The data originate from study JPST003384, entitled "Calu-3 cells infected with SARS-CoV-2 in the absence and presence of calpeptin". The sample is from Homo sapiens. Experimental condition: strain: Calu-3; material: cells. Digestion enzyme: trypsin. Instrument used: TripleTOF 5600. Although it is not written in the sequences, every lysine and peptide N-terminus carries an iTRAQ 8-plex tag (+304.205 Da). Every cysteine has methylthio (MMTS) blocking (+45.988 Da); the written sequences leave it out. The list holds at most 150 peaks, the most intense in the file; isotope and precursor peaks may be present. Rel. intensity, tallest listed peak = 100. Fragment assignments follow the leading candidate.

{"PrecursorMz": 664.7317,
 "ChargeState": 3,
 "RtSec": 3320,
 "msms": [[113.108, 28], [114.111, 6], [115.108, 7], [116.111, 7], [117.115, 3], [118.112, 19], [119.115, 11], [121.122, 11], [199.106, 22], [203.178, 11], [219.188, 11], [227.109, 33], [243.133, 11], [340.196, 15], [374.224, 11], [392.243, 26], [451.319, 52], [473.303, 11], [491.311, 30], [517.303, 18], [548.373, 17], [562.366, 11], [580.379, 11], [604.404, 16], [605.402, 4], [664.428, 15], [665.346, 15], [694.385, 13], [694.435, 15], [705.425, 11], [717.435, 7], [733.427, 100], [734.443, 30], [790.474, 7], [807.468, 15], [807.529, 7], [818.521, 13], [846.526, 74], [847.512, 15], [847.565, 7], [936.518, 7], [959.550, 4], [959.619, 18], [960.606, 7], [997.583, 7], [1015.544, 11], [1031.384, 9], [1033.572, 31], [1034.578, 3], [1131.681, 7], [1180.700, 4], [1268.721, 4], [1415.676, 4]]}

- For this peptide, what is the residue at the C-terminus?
  K = lysine.

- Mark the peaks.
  [(113.11, "reporter"), (114.11, "reporter"), (115.11, "reporter"), (116.11, "reporter"), (117.12, "reporter"), (118.11, "reporter"), (119.12, "reporter"), (121.12, "reporter"), (243.13, "internal LE"), (392.24, "b1"), (451.32, "y1"), (473.30, "b2-18"), (491.31, "b2"), (517.30, "y6^2"), (604.40, "b3"), (605.40, "b3 isotope"), (733.43, "b4"), (790.47, "y4-17"), (846.53, "b5"), (936.52, "y5"), (959.62, "b6"), (1033.57, "y6"), (1034.58, "y6 isotope")]

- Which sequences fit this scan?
  SVLELIPELNEK
Est. probability: 99%
Not ruled out: none in contention

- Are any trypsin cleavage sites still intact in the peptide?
  No.

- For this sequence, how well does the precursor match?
  Calculation gives m/z 664.7327, hence an error of -1.6 ppm.